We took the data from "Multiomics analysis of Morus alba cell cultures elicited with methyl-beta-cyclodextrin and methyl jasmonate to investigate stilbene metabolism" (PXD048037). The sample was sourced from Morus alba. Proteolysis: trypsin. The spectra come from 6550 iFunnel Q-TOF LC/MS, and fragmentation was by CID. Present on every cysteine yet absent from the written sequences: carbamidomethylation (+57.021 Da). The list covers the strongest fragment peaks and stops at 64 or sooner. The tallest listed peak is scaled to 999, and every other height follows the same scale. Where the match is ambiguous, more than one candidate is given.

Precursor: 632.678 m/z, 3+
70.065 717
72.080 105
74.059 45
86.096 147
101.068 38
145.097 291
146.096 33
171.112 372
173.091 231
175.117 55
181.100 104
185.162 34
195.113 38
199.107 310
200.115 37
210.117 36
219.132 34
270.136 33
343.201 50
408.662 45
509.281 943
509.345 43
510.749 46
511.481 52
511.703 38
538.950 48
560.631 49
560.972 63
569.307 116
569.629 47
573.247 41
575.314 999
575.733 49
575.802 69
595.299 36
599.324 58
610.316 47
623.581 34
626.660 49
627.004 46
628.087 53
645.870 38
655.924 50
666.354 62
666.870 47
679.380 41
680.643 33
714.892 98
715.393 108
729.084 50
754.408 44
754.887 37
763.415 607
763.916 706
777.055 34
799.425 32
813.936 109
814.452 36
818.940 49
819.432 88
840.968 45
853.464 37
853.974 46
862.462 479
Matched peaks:
575.314 y15(3+)
70.065 immonium P
763.916 y13(2+)+i
763.415 y13(2+)
862.462 y7
145.097 a2
173.091 b2
86.096 immonium L/I
813.936 y14(2+)
715.393 y12(2+)+i
714.892 y12(2+)
666.354 y11(2+)
175.117 y1
626.660 precursor-H2O(3+)
627.004 precursor-NH3(3+)
853.974 y15-H2O(2+)+i
74.059 a1
754.408 y13-H2O(2+)
853.464 y15-H2O(2+)
Leading candidate: TAPTPPIGLWDRFPTAR [0.90]
Modifications: none; Formula: C88H134N24O23; Calculated mass: 1895.0054 Da; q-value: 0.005; Observed mass: 1895.012 Da